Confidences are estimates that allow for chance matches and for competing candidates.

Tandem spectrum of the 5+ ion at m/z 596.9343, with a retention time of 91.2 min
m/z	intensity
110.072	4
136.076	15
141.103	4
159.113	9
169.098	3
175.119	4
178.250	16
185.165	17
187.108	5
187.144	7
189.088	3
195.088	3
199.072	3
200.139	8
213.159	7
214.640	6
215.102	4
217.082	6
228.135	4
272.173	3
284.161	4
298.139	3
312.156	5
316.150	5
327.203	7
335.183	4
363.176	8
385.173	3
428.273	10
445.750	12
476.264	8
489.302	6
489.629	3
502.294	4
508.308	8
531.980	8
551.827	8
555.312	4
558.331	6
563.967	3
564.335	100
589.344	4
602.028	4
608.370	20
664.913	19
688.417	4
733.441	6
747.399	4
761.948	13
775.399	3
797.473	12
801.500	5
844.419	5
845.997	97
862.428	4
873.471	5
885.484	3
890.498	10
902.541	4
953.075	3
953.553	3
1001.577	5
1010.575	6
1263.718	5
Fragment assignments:
175.119,y1+ +R
272.173,y2+ +P
428.273,y3+ +R
214.640,y3++
890.498,y7+
445.750,y7++
502.294,y8++ +I
551.827,y9++ +V
608.370,y10++ +L
664.913,y11++ +L
733.441,y12++ +H
489.302,y12+++
761.948,y13++ +G
508.308,y13+++
797.473,y14++ +A
531.980,y14+++
845.997,y15++ +P
564.335,y15+++
902.541,y16++ +I
602.028,y16+++
953.075,y17++ +T
1010.575,y18++ +D
885.484,y24+++
213.159,b2+ +LV
327.203,b3+ +N
555.312,b5+ +LD
775.399,b7+ +GY
862.428,b8+ +S
873.471,y7-NH3+
1001.577,y18-H2O++
844.419,b8-H2O+
185.165,a2+
747.399,a7+
141.103,internal-PA-CO
159.113,internal-SV-CO
169.098,internal-PA
187.108,internal-SV
189.088,internal-DT-CO
195.088,internal-GH
199.072,internal-DT-H2O
200.139,internal-NL-CO
215.102,internal-VD
217.082,internal-DT
228.135,internal-NL
298.139,internal-VDT-H2O
316.150,internal-VDT
363.176,internal-PAGH
476.264,internal-PAGHL
589.344,internal-PAGHLL
110.072,Imm-H
136.076,Imm-Y
Possible peptides: {"LVNLDGYSVDTIPAGHLLVIPHLDRPR": "secure"}
PTMs: none | Intensity explained: 89% | Bonds covered: 20 of 26 | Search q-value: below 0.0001 | Protein match: D-3-phosphoglycerate dehydrogenase (Moth_0020, Q2RMH9) | Residues: 437-463 | Taxon: Moorella thermoacetica | Measured neutral mass: 2979.635 Da | Residues whose order the peaks leave open: L1-V2, L4-D5, G6-Y7, P21-D24

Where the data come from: The sample originates from Moorella thermoacetica ATCC 39073. Recorded for this sample: strain: ATCC 39073. Protease: trypsin. The fragmentation method was HCD, and the measurements were made on Orbitrap Fusion Lumos.